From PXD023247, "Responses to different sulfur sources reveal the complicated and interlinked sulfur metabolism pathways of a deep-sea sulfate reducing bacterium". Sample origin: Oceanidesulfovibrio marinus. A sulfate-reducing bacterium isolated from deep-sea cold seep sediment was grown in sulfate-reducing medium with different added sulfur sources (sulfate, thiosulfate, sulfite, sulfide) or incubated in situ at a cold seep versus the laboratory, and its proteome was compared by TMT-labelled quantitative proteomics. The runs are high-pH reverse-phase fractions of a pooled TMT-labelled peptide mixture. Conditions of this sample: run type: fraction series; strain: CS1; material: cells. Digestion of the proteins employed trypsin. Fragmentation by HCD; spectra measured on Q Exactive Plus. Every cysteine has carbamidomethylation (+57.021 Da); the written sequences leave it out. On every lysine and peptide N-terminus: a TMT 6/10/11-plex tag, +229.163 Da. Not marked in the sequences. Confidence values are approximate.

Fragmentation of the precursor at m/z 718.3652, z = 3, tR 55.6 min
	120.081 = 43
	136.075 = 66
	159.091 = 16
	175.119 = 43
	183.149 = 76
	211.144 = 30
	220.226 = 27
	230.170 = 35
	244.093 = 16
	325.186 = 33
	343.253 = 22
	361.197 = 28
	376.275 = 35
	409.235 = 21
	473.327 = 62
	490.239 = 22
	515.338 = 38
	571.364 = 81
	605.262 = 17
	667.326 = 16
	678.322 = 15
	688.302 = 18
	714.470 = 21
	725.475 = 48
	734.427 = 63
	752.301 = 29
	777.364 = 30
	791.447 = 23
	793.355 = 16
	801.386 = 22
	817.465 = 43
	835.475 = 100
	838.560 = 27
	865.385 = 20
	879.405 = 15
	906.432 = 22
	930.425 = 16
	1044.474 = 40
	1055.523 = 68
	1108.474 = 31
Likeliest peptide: ILDYTPINEIM(ox)DEWR (near certain, 99%)
Modifications: oxidation on M11
Elemental formula: C94[13C]4H150N21[15N]O30S
Precursor error: +1.1 ppm
Protein's organism: Oceanidesulfovibrio marinus
Observed mass: 2152.074 Da
Stretches of unproven order: L2-D3, P6-I7, N8-E9
Annotated peaks:
immonium Y 136.075
immonium W 159.091
y1 175.119
internal PI-CO 183.149
internal PI 211.144
intact tag 230.170
internal NE 244.093
internal PIN 325.186
b1 343.253
y2 361.197
y3 490.239
b3 571.364
y4 605.262
y5-CH4SO 688.302
b4 734.427
y5 752.301
y6-CH4SO 801.386
b5-H2O 817.465
b5 835.475
y6 865.385
y7-CH4SO 930.425
y8-CH4SO 1044.474
y8 1108.474
Probably mixed in: AITPILPSAEDFPFTM(ox)R, charge 3, m/z 717.72; its peaks: b3 515.338, y5 667.326, b5 725.475, b6 838.560